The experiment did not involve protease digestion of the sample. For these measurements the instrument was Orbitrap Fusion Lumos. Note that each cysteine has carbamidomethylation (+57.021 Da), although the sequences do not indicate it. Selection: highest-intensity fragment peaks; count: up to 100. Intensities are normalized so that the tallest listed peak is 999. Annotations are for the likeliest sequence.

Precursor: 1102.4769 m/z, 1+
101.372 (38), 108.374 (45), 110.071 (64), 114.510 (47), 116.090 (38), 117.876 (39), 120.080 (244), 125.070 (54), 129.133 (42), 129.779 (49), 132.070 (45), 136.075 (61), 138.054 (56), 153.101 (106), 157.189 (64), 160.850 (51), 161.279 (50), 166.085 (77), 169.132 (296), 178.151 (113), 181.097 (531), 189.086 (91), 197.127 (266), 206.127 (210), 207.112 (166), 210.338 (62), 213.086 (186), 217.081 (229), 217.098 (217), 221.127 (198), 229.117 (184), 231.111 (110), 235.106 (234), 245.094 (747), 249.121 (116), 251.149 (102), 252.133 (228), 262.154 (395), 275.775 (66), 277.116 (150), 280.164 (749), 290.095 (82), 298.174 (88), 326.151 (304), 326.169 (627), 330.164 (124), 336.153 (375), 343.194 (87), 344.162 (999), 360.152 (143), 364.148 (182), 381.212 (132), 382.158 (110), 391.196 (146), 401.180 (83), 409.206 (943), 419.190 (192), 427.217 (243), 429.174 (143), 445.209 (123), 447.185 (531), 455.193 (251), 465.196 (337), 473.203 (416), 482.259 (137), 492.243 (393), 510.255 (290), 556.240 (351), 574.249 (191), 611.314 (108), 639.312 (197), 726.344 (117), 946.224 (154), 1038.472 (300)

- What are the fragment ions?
  immonium F: 120.080
y1: 166.085
b2-CH4SO: 181.097
a2: 217.098
b2: 245.094
y2-H2O: 277.116
b3-CH4SO: 280.164
int PVE: 326.169
int VET: 330.164
int TFS: 336.153
b3: 344.162
y3-H2O: 364.148
y3: 382.158
b4-CH4SO: 409.206
int PVET: 427.217
a4: 445.209
b4-H2O: 455.193
int ETFS: 465.196
b4: 473.203
b5-CH4SO: 510.255
b5-H2O: 556.240
b5: 574.249
precursor-CH4SO: 1038.472

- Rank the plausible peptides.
  M[+15.9949]PVETFSEF (99%)